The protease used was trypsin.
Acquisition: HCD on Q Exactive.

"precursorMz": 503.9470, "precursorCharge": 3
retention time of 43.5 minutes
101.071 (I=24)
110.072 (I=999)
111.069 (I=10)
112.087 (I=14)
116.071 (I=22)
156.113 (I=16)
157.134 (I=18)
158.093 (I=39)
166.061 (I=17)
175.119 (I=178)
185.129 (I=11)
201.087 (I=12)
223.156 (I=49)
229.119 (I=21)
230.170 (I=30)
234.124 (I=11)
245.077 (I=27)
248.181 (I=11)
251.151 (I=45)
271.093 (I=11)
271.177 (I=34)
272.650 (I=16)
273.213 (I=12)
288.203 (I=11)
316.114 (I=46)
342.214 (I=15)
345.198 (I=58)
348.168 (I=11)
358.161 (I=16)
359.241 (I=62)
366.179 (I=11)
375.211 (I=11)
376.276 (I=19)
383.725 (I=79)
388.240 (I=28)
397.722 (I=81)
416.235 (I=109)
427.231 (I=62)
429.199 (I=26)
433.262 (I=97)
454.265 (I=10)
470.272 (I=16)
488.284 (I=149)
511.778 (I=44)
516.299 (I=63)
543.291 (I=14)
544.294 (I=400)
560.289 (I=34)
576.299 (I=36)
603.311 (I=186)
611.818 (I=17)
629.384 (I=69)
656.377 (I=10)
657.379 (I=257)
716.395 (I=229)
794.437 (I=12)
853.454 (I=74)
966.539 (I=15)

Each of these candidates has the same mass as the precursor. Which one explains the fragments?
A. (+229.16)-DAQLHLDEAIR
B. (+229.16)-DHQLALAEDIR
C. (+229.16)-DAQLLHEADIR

Best fit: A

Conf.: near certain, 99%
Annotated peaks: 110.072 [imm(H)], 544.294 [b3+], 657.379 [b4+], 716.395 [y6+], 603.311 [y5+], 175.119 [y1+], 488.284 [y4+], 416.235 [b2+], 397.722 [b5++], 853.454 [y7+], 629.384 [a4+], 516.299 [a3+], 359.241 [y3+], 427.231 [y7++], 345.198 [b1+], 223.156 [int LH-CO], 316.114 [int DEA], 251.151 [int LH], 511.778 [b7++], 158.093 [y1-NH3+], 576.299 [b8++], 271.177 [y2-NH3+], 230.170 [whole tag], 388.240 [a2+], 245.077 [int DE], 429.199 [int LDEA], 101.071 [imm(Q)], 229.119 [int LD], 157.134 [int AI-CO], 611.818 [b9++], 358.161 [int LDE], 470.272 [y4-H2O+], 966.539 [y8+], 342.214 [y3-NH3+], 112.087 [imm(R-NH3)], 201.087 [int EA], 794.437 [b5+], 366.179 [int HLD], 288.203 [y2+], 185.129 [int AI], 454.265 [b6++]